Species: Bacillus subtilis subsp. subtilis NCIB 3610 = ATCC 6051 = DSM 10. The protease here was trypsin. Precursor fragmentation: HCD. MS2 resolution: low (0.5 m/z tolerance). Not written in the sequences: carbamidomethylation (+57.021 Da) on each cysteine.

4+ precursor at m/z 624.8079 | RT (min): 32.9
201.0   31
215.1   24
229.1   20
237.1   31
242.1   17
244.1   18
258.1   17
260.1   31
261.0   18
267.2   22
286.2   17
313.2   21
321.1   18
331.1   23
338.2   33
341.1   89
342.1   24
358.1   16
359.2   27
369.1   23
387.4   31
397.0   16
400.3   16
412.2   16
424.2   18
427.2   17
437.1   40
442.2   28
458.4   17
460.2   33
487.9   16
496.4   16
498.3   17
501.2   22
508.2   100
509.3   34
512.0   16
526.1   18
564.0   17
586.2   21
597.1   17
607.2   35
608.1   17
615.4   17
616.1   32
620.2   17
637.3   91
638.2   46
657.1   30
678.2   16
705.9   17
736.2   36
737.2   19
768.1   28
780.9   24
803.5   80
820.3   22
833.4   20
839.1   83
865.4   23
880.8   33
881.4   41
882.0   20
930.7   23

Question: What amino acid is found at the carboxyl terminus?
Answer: The residue is arginine (R).

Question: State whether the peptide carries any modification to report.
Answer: No modification to report.

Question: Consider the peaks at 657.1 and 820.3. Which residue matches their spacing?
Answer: Observed difference: 163.2. Matching residue: tyrosine (Y). Residue mass: 163.1.

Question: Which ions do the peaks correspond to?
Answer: y2 +YR at 338.2, y3 +V at 437.1, y4 +A at 508.2, y5 +E at 637.3, y6 +V at 736.2, y7 +E at 865.4, y13++ at 768.1, y14++ +A at 803.5, y15++ +A at 839.1, b4 at 400.3, b6 +AD at 586.2, b7 +A at 657.1, b8 +Y at 820.3, b15++ at 780.9, b17++ +AE at 881.4, b18++ +V at 930.7, y4 isotope at 509.3, y5 isotope at 638.2, y6 isotope at 737.2

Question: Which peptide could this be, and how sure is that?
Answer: GKVDADAYAASRPEEAEVEAVYR [very high]

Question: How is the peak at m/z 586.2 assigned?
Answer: The peak at m/z 586.2 is b6: the first 6 residues (GKVDAD), charge 1+.

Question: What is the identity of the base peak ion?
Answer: The ion at m/z 508.2 is y4, corresponding to the last 4 residues (AVYR), charge 1+.

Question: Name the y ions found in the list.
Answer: y2, y3, y4, y5, y6, y7, y13, y14 and y15.

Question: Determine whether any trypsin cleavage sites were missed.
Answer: No cut occurred after K2, so the count is 1.